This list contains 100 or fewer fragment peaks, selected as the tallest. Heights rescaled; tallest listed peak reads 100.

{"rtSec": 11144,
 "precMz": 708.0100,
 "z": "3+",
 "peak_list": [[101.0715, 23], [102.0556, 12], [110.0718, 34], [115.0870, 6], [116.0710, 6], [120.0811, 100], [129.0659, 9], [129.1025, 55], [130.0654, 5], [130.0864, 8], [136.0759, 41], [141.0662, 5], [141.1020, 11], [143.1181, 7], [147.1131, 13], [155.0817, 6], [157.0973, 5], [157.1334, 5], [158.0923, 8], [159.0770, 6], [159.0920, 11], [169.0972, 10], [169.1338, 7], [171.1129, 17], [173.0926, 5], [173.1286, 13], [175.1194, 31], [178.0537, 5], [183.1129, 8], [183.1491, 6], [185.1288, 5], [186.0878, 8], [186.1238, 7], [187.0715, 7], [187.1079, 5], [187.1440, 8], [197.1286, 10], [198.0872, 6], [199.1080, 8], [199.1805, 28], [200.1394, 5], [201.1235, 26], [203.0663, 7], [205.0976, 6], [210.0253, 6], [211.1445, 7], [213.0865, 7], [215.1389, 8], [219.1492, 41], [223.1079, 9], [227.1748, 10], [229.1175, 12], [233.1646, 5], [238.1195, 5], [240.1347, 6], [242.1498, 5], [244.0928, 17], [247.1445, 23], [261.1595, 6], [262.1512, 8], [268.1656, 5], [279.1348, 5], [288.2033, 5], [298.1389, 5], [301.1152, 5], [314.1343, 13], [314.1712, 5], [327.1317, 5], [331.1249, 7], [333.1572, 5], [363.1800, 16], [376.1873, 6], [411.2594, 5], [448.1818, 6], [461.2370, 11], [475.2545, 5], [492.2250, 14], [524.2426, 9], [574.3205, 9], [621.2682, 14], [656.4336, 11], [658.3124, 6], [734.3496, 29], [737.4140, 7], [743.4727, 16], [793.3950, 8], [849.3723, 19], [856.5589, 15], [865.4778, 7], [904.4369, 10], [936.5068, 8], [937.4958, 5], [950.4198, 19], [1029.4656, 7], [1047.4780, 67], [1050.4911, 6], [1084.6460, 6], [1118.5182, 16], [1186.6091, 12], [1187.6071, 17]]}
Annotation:
y1 +R: 175.1194
y3 +GM: 363.1800
y4 +E: 492.2250
y5 +E: 621.2682
y6 +I: 734.3496
y7 +D: 849.3723
y8 +T: 950.4198
y9 +P: 1047.4780
y9²⁺: 524.2426
y10 +A: 1118.5182
b2 +FV: 247.1445
b4 +VD: 461.2370
b5 +L: 574.3205
b8 +SDQ: 904.4369
y1-NH3: 158.0923
y9-H2O: 1029.4656
a2: 219.1492
int(VAP): 268.1656
int(PTD): 314.1343
int(VVD): 314.1712
int(SDQ): 331.1249
imm. Q: 101.0715
imm. E: 102.0556
imm. F: 120.0811
Possible peptides:
#1 FVVDLSDQVAPTDIEEGMR with an M+1 precursor (0.90)
Mods: none; Chemical formula: C91H145N23O33S; Calculated mass: 2120.0096 Da; Explained intensity: 41%; Cleavages seen: 13 of 18; Protein: 26S proteasome regulatory subunit 7 (PSMC2, P35998); Residues: 121-139; Protein's organism: Homo sapiens; Measured neutral mass: 2121.008 Da (M+1 peak)

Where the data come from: The sample was sourced from Homo sapiens. Conditions of this sample: material: peripheral blood mononuclear cells; treatment: inflammatory stimulation plus dexamethasone; extract: cytoplasmic proteins. Proteins were proteolysed with trypsin. Ion dissociation was performed by HCD.